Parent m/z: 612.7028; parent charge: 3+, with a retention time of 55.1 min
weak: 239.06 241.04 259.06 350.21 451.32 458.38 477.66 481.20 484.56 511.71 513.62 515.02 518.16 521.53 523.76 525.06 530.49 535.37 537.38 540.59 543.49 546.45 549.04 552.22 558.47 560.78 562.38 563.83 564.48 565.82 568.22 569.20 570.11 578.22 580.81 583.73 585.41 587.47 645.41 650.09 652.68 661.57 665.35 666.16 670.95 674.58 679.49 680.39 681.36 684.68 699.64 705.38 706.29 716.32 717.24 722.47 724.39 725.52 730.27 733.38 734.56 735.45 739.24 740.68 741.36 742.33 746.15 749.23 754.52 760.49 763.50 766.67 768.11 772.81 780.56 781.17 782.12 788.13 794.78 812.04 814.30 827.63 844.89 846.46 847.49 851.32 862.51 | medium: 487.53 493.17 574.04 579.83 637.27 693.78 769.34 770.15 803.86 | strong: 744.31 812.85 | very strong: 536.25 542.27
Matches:
1. VLHTLVAQKLKKSIEE, probability 0.99
Formula: C83H146N22O24 | Theoretical neutral mass: 1835.0880 Da | Backbone bonds with an ion: 9 of 15 | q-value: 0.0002 | Organism: Schizosaccharomyces pombe | Measured neutral mass: 1835.087 Da | Stretches of unproven order: V6-Q8, K11-E15
Peak labels:
733.38,y6
846.46,y7 +L
637.27,y11++
693.78,y12++ +L
744.31,y13++ +T
812.85,y14++ +H
542.27,y14+++
579.83,y15+++ +L
350.21,b3 +VLH
451.32,b4 +T
862.51,b8
563.83,b15+++
536.25,y14-H2O+++ or a5
552.22,b10++ or y9++
847.49,y7 iso1

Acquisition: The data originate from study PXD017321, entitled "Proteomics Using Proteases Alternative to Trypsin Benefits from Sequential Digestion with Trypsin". Sample source (organism): Schizosaccharomyces pombe OY26. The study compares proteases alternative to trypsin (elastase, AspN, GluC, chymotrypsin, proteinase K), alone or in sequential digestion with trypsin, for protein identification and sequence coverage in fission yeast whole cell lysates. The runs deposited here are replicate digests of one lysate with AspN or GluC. Experimental condition: strain: oy26; material: whole cell lysate; extract: in-gel digest with GluC. The protein sample was treated with Glu-C for digestion. Acquisition: CID on LTQ Orbitrap Elite. Expect fragment mass errors of up to 0.5 m/z.